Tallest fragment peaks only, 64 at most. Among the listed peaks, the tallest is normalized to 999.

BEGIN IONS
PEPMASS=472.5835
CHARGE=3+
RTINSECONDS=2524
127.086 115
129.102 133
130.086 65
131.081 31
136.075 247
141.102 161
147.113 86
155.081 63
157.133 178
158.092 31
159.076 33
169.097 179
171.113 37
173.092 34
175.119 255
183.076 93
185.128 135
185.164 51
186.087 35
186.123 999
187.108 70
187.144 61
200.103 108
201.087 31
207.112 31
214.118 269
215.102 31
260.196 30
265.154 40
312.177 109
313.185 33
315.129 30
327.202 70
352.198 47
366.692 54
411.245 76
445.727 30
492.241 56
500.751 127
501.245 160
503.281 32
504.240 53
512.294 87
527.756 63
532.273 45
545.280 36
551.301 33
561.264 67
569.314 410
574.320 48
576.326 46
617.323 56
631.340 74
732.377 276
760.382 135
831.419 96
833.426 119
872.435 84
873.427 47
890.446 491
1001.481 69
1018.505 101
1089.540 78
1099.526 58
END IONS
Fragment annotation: 175.119 [y1 +R]; 312.177 [y2 +H]; 411.245 [y3 +V]; 512.294 [y4 +T]; 569.314 [y5 +G]; 732.377 [y6 +Y]; 366.692 [y6++]; 833.426 [y7 +T]; 890.446 [y8 +G]; 445.727 [y8++]; 1018.505 [y9 +Q]; 1089.540 [y10 +A]; 545.280 [y10++]; 214.118 [b2 +NV]; 327.202 [b3 +I]; 158.092 [y1-NH3]; 551.301 [y5-H2O]; 872.435 [y8-H2O]; 873.427 [y8-NH3]; 1001.481 [y9-NH3]; 500.751 [y9-H2O++]; 501.245 [y9-NH3++]; 186.123 [a2]; 131.081 [int(GT-CO)]; 157.133 [int(IA-CO)]; 159.076 [int(GT)]; 185.128 [int(IA)]; 186.087 [int(QG)]; 200.103 [int(AQ)]; 313.185 [int(IAQ)]; 136.075 [immonium Y]
Call: NVIAQGTYGTVHR
Confidence in the match: 99%
Source protein: non-specific serine/threonine protein kinase (AXG93_3444s1000, A0A176VZE2) | Protein's organism: Marchantia polymorpha | Order not shown by the fragments: N1-V2

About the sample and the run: Species sampled: Marchantia polymorpha. The proteins had been digested by trypsin. Mass spectrometer: Orbitrap Exploris 480. Fragmentation method: HCD.